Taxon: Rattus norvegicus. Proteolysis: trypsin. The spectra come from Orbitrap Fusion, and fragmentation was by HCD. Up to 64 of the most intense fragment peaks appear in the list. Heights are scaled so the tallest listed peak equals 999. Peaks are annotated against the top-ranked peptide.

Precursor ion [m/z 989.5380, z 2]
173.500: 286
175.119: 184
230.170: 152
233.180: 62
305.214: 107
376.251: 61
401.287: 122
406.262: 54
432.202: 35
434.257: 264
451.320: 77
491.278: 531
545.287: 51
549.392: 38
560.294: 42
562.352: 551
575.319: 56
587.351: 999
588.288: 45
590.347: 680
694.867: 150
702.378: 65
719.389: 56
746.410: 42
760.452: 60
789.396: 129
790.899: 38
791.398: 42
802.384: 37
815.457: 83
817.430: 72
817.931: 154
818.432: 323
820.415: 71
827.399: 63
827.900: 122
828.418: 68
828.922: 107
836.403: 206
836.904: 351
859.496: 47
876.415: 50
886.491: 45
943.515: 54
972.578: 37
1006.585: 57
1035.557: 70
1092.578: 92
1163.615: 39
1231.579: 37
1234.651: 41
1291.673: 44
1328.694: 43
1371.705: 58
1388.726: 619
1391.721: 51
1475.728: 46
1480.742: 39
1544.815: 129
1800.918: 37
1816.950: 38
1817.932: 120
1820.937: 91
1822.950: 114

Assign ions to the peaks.
175.119 (y1+ +R) | 401.287 (y3+ +LL) | 587.351 (y5+ +GE) | 702.378 (y6+ +D) | 1035.557 (y9+ +PHV) | 1092.578 (y10+ +G) | 1163.615 (y11+ +A) | 1234.651 (y12+ +A) | 1291.673 (y13+ +G) | 1388.726 (y14+ +P) | 694.867 (y14++) | 1544.815 (y16+ +GV) | 434.257 (b1+ +(+304.21)-E) | 491.278 (b2+ +G) | 590.347 (b3+ +V) | 815.457 (b6+ +PGA) | 886.491 (b7+ +A) | 943.515 (b8+ +G) | 1391.721 (b12+) | 789.396 (b14++ +GE) | 1371.705 (y14-NH3+) | 406.262 (a1+) | 562.352 (a3+) | 305.214 (whole tag)

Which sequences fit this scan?
(+304.21)-EGVPGAAGPHVDGELLR [99%]

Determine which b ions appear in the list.
b1, b2, b3, b6, b7, b8, b12 and b14.